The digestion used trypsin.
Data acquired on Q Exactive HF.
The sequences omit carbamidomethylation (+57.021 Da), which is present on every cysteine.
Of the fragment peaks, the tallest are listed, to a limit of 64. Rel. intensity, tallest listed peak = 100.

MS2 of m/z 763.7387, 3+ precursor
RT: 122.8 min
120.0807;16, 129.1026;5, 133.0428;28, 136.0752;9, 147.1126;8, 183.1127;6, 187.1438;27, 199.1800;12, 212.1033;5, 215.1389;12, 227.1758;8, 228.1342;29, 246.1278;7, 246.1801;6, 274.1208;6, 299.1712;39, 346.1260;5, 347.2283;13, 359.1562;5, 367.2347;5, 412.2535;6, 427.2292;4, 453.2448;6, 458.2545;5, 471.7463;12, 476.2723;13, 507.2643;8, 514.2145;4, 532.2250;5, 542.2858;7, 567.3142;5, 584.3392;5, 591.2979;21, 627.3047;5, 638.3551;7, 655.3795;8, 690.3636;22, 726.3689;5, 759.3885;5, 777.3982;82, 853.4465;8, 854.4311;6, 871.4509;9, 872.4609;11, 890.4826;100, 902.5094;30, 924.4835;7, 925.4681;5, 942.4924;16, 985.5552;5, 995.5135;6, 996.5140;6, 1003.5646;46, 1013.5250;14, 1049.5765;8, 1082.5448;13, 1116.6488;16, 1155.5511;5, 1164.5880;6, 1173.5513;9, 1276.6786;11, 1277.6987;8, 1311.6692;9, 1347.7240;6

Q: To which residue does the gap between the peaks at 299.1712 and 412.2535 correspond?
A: The spacing comes out at 113.0823. That corresponds to leucine or isoleucine (L/I), residue mass 113.0841.

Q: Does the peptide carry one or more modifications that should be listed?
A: None.

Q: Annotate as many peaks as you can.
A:
m/z 129.1026: y1-18
m/z 133.0428: Imm-C(cam)
m/z 147.1126: y1
m/z 187.1438: int(LT-28)
m/z 199.1800: int(LI-28)
m/z 215.1389: int(LT)
m/z 227.1758: int(LI)
m/z 228.1342: b2
m/z 246.1278: int(CL-28)
m/z 246.1801: y2
m/z 274.1208: int(CL)
m/z 299.1712: b3
m/z 346.1260: int(DET)
m/z 347.2283: y3
m/z 359.1562: int(AASE)
m/z 412.2535: b4
m/z 476.2723: y4
m/z 567.3142: b6-17
m/z 584.3392: b6
m/z 591.2979: y5
m/z 638.3551: b7-17
m/z 655.3795: b7
m/z 690.3636: y6
m/z 759.3885: y7-18
m/z 777.3982: y7
m/z 854.4311: b9-17
m/z 871.4509: b9
m/z 890.4826: y8
m/z 924.4835: b10-18
m/z 925.4681: b10-17
m/z 942.4924: b10
m/z 985.5552: y9-18
m/z 995.5135: b11-18
m/z 996.5140: b11-18 isotope
m/z 1003.5646: y9
m/z 1013.5250: b11
m/z 1116.6488: y10
m/z 1155.5511: b12-18
m/z 1173.5513: b12
m/z 1276.6786: y11
m/z 1347.7240: y12

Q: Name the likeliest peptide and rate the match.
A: LNALTAASEAACLILSVDETVK
Probability: 99%

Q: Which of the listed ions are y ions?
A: y1, y2, y3, y4, y5, y6, y7, y8, y9, y10, y11 and y12.

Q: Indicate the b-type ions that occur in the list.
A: b2, b3, b4, b6, b7, b9, b10, b11 and b12.

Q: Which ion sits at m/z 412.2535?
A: m/z 412.2535 is b4: the first 4 residues (LNAL), charge 1+.

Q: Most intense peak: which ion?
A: The peak at m/z 890.4826 is the ion y8, which here means the last 8 residues (LSVDETVK), charge 1+.